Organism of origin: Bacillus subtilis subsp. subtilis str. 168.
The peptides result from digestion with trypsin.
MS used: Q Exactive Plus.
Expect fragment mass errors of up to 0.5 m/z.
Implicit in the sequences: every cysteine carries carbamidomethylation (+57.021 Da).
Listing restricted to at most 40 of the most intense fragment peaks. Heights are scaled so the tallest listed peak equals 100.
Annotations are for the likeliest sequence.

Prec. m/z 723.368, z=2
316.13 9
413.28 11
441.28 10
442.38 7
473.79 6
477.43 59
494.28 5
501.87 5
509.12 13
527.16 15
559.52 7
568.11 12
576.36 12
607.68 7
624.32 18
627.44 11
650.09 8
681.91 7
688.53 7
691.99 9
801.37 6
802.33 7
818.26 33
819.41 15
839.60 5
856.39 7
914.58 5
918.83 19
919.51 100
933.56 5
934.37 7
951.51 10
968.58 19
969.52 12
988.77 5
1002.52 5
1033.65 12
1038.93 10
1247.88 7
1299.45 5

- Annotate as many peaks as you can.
  494.28: y4; 919.51: y8; 1033.65: y9 +N; 568.11: y10++ +T; 1247.88: y11 +I; 413.28: b4; 527.16: b5 +N; 624.32: b6 +P; 839.60: b8 +NT; 1299.45: b12; 477.43: y4-NH3; 509.12: b5-H2O; 934.37: b9-H2O

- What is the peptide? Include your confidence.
  * (pyro)-QSITNPNTIM(ox)SIK - 99%

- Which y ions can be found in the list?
  y4, y8, y9, y10 and y11.

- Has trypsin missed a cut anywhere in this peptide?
  No missed cleavages.

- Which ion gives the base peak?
  m/z 919.51 is assigned as y8, that is, the last 8 residues (PNTIMSIK), charge 1+.

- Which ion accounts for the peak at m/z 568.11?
  Peak at m/z 568.11, assigned y10++: the last 10 residues (TNPNTIMSIK), charge 2+.